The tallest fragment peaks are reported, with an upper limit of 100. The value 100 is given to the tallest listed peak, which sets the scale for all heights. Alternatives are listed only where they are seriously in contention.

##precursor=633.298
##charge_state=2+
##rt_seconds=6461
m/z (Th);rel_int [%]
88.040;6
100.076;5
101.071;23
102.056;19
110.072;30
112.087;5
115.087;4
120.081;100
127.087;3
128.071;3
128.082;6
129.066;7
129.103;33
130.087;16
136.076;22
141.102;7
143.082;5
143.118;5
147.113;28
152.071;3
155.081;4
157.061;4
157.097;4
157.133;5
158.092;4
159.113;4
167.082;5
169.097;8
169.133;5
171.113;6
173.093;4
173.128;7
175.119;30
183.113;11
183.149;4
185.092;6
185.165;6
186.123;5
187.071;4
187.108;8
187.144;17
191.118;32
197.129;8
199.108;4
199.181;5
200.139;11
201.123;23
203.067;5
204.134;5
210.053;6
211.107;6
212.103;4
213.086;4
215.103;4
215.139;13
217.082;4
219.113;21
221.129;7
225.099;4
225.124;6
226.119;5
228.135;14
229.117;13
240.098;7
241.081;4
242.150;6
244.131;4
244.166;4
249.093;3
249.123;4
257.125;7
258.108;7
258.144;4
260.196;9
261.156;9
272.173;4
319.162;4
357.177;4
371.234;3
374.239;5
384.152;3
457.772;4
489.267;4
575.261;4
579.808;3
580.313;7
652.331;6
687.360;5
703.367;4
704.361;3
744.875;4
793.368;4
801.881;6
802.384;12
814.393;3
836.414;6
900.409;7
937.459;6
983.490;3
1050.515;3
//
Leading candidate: FAFTM[+15.9949]YDLNK
Conf.: very strong, 99%
Mods: oxidation on M5
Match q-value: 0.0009
Species: Caenorhabditis elegans
Order not shown by the fragments: F1-A2, T4-M5
Assignments:
y1 +K: 147.113
y2 +N: 261.156
y3 +L: 374.239
y4 +D: 489.267
y5 +Y: 652.331
y7 +TM[+15.9949]: 900.409
b2 +FA: 219.113
y1-H2O: 129.103
y1-NH3: 130.087
y2-NH3: 244.131
y7-CH4SO: 836.414
y8-CH4SO: 983.490
a2: 191.118
imm D: 88.040
imm F: 120.081
imm Y: 136.076

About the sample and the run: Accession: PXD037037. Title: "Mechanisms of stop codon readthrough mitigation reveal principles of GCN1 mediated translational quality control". Species listed for the study: Caenorhabditis elegans and Homo sapiens. Digested with trypsin. MS instrument: Q Exactive HF | fragmentation: HCD.